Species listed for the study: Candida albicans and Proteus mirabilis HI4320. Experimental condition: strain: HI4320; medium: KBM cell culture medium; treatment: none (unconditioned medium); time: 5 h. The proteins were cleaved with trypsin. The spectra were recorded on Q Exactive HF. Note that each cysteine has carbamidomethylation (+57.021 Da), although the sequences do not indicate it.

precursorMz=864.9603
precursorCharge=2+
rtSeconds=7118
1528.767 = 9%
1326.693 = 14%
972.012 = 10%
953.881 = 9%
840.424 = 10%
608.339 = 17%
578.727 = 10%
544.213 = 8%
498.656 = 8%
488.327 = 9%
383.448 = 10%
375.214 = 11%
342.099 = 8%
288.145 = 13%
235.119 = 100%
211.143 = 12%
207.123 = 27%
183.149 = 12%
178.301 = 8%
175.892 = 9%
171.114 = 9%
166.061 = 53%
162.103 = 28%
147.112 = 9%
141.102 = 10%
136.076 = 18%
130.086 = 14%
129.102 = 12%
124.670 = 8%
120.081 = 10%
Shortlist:
#1 PHPAPLYLTMGTFGVK	90%
Modified residues: none
Formula: C82H125N19O20S
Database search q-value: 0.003
Protein's organism: Proteus mirabilis
Measured neutral mass: 1727.906 Da
Order not fixed by the main ion series: P1-H2, P3-A4, P5-L8, T9-M10, G11-V15
Ions assigned: {"235.119": "b2", "207.123": "a2", "136.076": "imm(Y)", "608.339": "y6", "130.086": "y1-NH3", "1326.693": "y12", "183.149": "internal PL-CO", "211.143": "internal PL", "129.102": "y1-H2O", "120.081": "imm(F)", "840.424": "y8", "147.112": "y1"}